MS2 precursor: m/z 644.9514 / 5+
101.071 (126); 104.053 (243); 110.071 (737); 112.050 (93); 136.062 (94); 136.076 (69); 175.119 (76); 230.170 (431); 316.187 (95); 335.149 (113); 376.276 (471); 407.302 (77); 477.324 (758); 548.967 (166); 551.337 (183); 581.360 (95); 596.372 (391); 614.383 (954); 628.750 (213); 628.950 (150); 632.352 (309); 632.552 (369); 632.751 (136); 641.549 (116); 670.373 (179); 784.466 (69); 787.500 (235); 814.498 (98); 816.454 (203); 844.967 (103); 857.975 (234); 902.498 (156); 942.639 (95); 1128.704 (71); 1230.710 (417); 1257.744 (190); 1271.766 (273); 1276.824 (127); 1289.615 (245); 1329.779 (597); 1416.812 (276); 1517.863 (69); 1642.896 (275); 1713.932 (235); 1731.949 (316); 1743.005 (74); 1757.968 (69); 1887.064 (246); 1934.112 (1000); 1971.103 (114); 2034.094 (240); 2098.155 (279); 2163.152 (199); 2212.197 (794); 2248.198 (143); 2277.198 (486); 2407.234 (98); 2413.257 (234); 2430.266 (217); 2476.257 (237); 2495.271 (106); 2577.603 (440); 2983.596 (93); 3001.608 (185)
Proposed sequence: [TMT6plex]-K[TMT6plex]LLEGEESRLESGM[Oxidation]QNMSIHTK[TMT6plex], 60% / [TMT6plex]-K[TMT6plex]LLEGEESRLESGMQNM[Oxidation]SIHTK[TMT6plex], 40%
These differ only in where the modification sits.
Protein: Keratin, type II cytoskeletal 8 (KRT8, P05787)
Neutral mass: 3219.721 Da
Identified fragments for the first candidate: 376.276 (y1), 477.324 (y2), 614.383 (y3), 814.498 (y5), 407.302 (b3^2), 942.639 (b4), 1128.704 (b6), 1257.744 (b7), 1743.005 (b11), 1887.064 (b13), 2034.094 (b14), 2407.234 (b17), 596.372 (y3-18), 2098.155 (b15-64), 2212.197 (b16-64), 2430.266 (b18-64), 2476.257 (b18-18), 641.549 (precursor-17^5), 101.071 (immonium Q), 104.053 (immonium M), 110.071 (immonium H), 230.170 (cleaved tag)

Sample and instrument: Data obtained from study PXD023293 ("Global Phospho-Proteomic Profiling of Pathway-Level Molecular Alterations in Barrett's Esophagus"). Sampled organism(s): Homo sapiens. The protein sample was treated with trypsin for digestion. These spectra were measured on Q Exactive HF-X. Fragments with a clear isotope pattern were recalculated as singly charged ions.